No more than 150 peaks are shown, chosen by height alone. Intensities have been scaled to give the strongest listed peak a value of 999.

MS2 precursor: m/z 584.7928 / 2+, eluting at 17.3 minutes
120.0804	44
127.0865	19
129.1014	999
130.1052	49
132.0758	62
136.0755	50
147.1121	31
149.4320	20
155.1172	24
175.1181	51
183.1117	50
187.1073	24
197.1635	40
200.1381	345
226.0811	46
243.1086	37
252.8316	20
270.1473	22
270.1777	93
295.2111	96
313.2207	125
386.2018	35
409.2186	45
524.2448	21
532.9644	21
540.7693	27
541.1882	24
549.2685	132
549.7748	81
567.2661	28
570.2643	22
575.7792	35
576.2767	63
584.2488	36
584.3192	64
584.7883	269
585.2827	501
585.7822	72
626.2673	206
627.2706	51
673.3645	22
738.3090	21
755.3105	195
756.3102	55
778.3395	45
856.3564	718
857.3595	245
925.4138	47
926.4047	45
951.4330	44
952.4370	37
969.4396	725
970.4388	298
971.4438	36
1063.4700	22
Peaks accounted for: 969.4396 (y8), 856.3564 (y7), 200.1381 (b2), 970.4388 (y8 M+1), 584.7883 (parent++), 857.3595 (y7 M+1), 626.2673 (y5), 755.3105 (y6), 549.2685 (y9++), 313.2207 (b3), 295.2111 (b3-H2O), 549.7748 (y9++ M+1), 576.2767 (parent-NH3++), 756.3102 (y6 M+1), 627.2706 (y5 M+1), 175.1181 (y1), 183.1117 (b2-NH3), 409.2186 (y3), 120.0804 (immonium F), 951.4330 (y8-H2O), 952.4370 (y8-H2O M+1), 971.4438 (y8 M+2), 575.7792 (parent-H2O++)
Call: AKLTEGC[Carbamidomethyl]SFR (prob. 0.99)
Molecular formula: C49H81N15O16S
Monoisotopic mass: 1167.5706 Da
Precursor mass error: +0.3 ppm
Bonds covered: 7 of 9

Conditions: The biological source of the sample is Caenorhabditis elegans. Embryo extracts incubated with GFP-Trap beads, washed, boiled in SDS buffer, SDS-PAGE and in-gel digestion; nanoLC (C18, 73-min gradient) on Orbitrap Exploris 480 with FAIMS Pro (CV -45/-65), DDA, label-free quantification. Conditions of this sample: material: embryos; treatment: heat stress (26 °C); extract: GFP-Trap immunoprecipitation. Protein digestion was performed with trypsin. For these measurements the instrument was Orbitrap Exploris 480 and fragmentation was done by HCD.